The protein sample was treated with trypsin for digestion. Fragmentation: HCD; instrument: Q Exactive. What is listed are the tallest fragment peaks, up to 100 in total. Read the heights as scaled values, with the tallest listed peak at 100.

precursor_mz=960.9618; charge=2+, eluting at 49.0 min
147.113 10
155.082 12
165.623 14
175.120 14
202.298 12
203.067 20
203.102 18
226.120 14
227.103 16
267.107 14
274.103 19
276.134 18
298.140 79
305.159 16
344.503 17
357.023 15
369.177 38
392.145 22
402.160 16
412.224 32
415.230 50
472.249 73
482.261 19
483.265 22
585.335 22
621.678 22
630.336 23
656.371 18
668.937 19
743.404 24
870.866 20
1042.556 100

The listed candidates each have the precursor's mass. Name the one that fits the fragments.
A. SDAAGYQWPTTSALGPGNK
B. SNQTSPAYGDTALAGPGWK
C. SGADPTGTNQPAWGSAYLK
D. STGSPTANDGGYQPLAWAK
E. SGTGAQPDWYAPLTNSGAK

The answer is SDAAGYQWPTTSALGPGNK, option A. b and y ions matched in the spectrum: 10 for A, 1 for B, 1 for C, 1 for D and 1 for E.

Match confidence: secure
Fragment annotation: 147.113: y1, 155.082: internal-GP, 203.067: b2, 203.102: internal-TT, 274.103: b3, 402.160: b5, 415.230: y4, 472.249: y5, 585.335: y6, 656.371: y7, 743.404: y8, 1042.556: y11